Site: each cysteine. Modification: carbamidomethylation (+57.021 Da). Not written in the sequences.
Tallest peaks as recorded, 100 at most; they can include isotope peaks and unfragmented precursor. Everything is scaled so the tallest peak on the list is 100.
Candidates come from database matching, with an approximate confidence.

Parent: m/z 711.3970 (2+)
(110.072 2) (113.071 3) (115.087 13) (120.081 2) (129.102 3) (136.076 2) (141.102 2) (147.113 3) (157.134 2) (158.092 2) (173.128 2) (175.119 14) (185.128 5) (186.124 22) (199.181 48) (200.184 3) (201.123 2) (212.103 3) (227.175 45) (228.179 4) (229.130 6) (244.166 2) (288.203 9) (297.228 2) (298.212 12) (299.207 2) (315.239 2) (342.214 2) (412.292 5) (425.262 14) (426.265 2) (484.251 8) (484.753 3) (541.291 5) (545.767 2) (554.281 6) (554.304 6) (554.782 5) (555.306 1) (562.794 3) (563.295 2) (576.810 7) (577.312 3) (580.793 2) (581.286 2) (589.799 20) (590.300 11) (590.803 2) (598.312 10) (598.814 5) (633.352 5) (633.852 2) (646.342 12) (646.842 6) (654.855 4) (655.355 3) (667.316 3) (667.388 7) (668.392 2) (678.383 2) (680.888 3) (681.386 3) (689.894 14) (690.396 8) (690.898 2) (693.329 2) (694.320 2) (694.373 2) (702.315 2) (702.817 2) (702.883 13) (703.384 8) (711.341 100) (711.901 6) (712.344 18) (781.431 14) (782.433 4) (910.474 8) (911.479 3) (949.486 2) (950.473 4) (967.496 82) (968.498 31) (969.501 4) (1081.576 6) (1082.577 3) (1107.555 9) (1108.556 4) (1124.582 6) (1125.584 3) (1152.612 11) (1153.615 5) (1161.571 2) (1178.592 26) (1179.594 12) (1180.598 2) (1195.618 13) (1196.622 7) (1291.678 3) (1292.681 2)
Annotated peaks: y1 +R 175.119; y2 +L 288.203; y3 +H 425.262; y4 +E 554.304; y5 +L 667.388; y6 +N 781.431; y7 +E 910.474; y8 +G 967.496; y8^2 484.251; y9 +R(cit) 1124.582; y9^2 562.794; y10 +A 1195.618; y10^2 598.312; y11^2 +L 654.855; b2 +IL 227.175; b3 +A 298.212; y1-NH3 158.092; y8-H2O 949.486; y8-NH3 950.473; y9-NH3 1107.555; y9-NH3^2 554.281; y10-NH3 1178.592; y10-NH3^2 589.799; y11-NH3 1291.678; y11-NH3^2 646.342; a2 199.181; precursor-NH3^2 702.883; internal-LA-CO 157.134; internal-LA 185.128; internal-AR(cit) 229.130; internal-LAR(cit) 342.214; Imm-H 110.072; a2 13C 200.184; b2 13C 228.179; y3 13C 426.265; y8^2 13C 484.753; y9-NH3^2 13C 554.782; y4 13C 555.306; y9^2 13C 563.295; y10-NH3^2 13C 590.300; y10-NH3^2 13C2 590.803; y10^2 13C 598.814; y11-NH3^2 13C 646.842; y11^2 13C 655.355; y5 13C 668.392; precursor-NH3^2 13C 703.384; y6 13C 782.433; y7 13C 911.479; y8 13C 968.498; y8 13C2 969.501; y9-NH3 13C 1108.556; y9 13C 1125.584; y10-NH3 13C 1179.594; y10-NH3 13C2 1180.598; y10 13C 1196.622; y11-NH3 13C 1292.681
Interpretation: ILAR(cit)GENLEHLR
Confidence: 99%
Modifications: citrullination on R4; Chemical formula: C61H104N20O19; Calculated monoisotopic mass: 1420.7787 Da; Error: +0.6 ppm; Explained intensity: 66%; Backbone bonds with an ion: 11 of 11; Organism: Homo sapiens; Observed mass: 1420.779 Da; Residues whose order the peaks leave open: none

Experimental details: The sample was prepared from Homo sapiens. The proteins were cleaved with trypsin. MS2 fragmentation method: HCD.